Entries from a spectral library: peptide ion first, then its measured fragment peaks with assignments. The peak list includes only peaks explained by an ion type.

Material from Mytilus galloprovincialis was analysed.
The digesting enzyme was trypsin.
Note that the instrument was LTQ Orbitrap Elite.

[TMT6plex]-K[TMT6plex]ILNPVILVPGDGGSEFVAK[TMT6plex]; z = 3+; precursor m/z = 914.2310
    120.082:10 = imm(F)
    230.172:47 = whole tag
    270.110:5 = internal-PGD
    376.278:18 = y1
    447.316:17 = y2
    546.386:12 = y3
    587.432:7 = b1
    693.452:9 = y4
    785.605:5 = a3
    813.597:18 = b3
    822.497:3 = y5
    899.647:6 = a4
    927.646:100 = b4
    1023.578:9 = y8
    1024.692:36 = b5
    1095.767:45 = a6
    1123.766:95 = b6
    1195.624:3 = y10
    1208.859:8 = a7
    1236.847:34 = b7
    1292.674:26 = y11
Match probability: 99%

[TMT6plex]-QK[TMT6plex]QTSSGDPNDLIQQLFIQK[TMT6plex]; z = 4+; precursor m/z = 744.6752
    101.071:4 = imm(Q)
    120.080:8 = imm(F)
    212.102:5 = internal-PN
    230.170:30 = whole tag
    242.150:5 = internal-IQ
    257.124:5 = internal-QQ
    327.130:15 = internal-DPN
    376.276:27 = y1
    487.308:5 = y2-NH3
    504.334:29 = y2
    559.830:3 = b6++
    617.417:17 = y3
    764.485:29 = y4
    843.541:3 = b3
    877.564:8 = y5
    1133.680:3 = y7
    1290.698:93 = b8
    1501.801:8 = b10
    1616.824:100 = b11
    1729.905:8 = b12
Match probability: 99%

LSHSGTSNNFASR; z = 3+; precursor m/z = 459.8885
    110.071:51 = imm(H)
    112.087:5 = imm(R-NH3)
    120.081:83 = imm(F)
    158.092:24 = y1-NH3
    159.076:6 = internal-GT
    175.119:47 = y1
    191.118:5 = internal-FA-CO
    197.103:14 = internal-SH-CO
    207.088:6 = internal-SH-H2O
    219.113:4 = internal-FA
    225.098:56 = internal-SH
    245.125:33 = y2-NH3
    262.151:64 = y2
    282.119:4 = internal-HSG
    294.120:4 = internal-SHS-H2O
    312.131:9 = internal-SHS
    315.178:7 = y3-H2O
    316.162:8 = y3-NH3
    320.172:16 = b3-H2O
    333.188:100 = y3
    338.183:26 = b3
    369.153:5 = internal-SHSG
    425.215:11 = b4
    464.224:5 = b5-H2O
    480.257:41 = y4
    482.237:7 = b5
    555.288:3 = a6
    565.272:10 = b6-H2O
    577.273:13 = y5-NH3
    583.287:6 = b6
    594.300:15 = y5
    652.306:6 = b7-H2O
    691.314:7 = y6-NH3
    778.346:3 = y7-NH3
    784.356:4 = b8
Match probability: 99%

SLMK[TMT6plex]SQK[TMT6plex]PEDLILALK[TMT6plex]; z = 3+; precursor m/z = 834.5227
    173.130:12 = a2
    201.125:7 = b2
    230.172:100 = whole tag
    342.132:11 = internal-PED
    376.278:28 = y1
    455.217:8 = internal-PEDL
    489.363:20 = y2
    560.401:24 = y3
    568.300:3 = internal-PEDLI
    661.432:6 = a4
    673.486:29 = y4
    689.425:11 = b4
    776.459:7 = b5
    786.569:8 = y5
    876.522:3 = a6
    899.653:10 = y6
    904.521:16 = b6
    1014.684:3 = y7
    1240.777:17 = y9
    1261.779:22 = b7
    1487.860:3 = b9
    1715.992:14 = b11
    1829.087:9 = b12
    1942.145:8 = b13
Match probability: 99%

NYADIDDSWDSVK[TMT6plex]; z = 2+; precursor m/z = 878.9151
    136.075:40 = imm(Y)
    159.091:11 = imm(W)
    201.123:9 = internal-DI-CO
    203.065:3 = internal-DS
    229.117:8 = internal-DI
    230.170:35 = whole tag
    231.061:4 = internal-DD
    250.119:100 = a2
    261.087:12 = b2-NH3
    278.113:32 = b2
    318.093:4 = internal-DDS
    332.124:9 = b3-NH3
    349.149:14 = b3
    350.135:10 = internal-YAD
    376.275:42 = y1
    389.145:4 = internal-DSW
    464.177:8 = b4
    475.344:13 = y2
    562.376:38 = y3
    677.405:31 = y4
    863.487:11 = y5
    950.513:13 = y6
    1065.535:7 = y7
    1180.557:11 = y8
    1293.640:6 = y9
Match probability: 99%

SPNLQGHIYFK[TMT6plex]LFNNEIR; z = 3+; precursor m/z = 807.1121
    110.072:42 = imm(H)
    120.081:12 = imm(F)
    136.076:12 = imm(Y)
    157.098:50 = a2
    175.120:32 = y1
    185.093:45 = b2
    230.172:100 = whole tag
    281.126:10 = b3-H2O
    282.110:11 = b3-NH3
    288.205:36 = y2
    299.137:32 = b3
    308.174:14 = internal-GHI
    323.148:22 = internal-QGH
    325.189:10 = internal-PNL
    384.225:9 = a4
    412.222:12 = b4
    436.231:8 = internal-LQGH
    531.287:6 = y4
    645.333:9 = y5
    792.399:9 = y6
    905.488:19 = y7
    996.040:9 = y14-NH3++
    1409.804:20 = y9
    1572.872:56 = y10
    1685.953:40 = y11
Match probability: 99%